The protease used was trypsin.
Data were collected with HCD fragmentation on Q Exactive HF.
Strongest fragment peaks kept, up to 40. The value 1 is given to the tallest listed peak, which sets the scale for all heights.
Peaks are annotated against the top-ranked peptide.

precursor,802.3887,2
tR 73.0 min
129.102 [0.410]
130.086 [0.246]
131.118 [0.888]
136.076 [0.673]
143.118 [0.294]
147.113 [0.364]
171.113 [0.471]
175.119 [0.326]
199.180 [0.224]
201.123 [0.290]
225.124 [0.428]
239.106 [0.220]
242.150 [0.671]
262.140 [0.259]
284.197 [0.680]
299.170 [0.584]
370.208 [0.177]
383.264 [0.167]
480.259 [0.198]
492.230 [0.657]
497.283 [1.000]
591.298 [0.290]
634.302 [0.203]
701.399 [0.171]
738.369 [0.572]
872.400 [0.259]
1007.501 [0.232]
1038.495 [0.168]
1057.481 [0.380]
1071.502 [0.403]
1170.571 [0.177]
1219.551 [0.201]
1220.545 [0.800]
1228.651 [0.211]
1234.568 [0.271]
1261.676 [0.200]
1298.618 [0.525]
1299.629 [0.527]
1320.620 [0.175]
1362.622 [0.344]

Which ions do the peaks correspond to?
immonium Y = 136.076 | b2 = 242.150 | y4 = 492.230 | b3 = 299.170 | y6 = 738.369 | y12-CH4SO M+1 = 1299.629 | y12-CH4SO = 1298.618 | b2-NH3 = 225.124 | y1-H2O = 129.102 | y9 = 1071.502 | y1 = 147.113 | y12 = 1362.622 | y5 = 591.298 | y10 = 1234.568 | y2 = 262.140 | y1-NH3 = 130.086 | y9-CH4SO = 1007.501 | b4 = 370.208 | y10-CH4SO = 1170.571

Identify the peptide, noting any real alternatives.
LQGAYSM(+15.99)VFVTEDK
Posterior probability: 0.99

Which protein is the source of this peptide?
Amidophosphoribosyltransferase 1, chloroplastic (ASE1, Q9SI61, Arabidopsis thaliana), residues 244 to 257 (shared; other genes: 4).

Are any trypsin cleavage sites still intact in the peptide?
None were missed.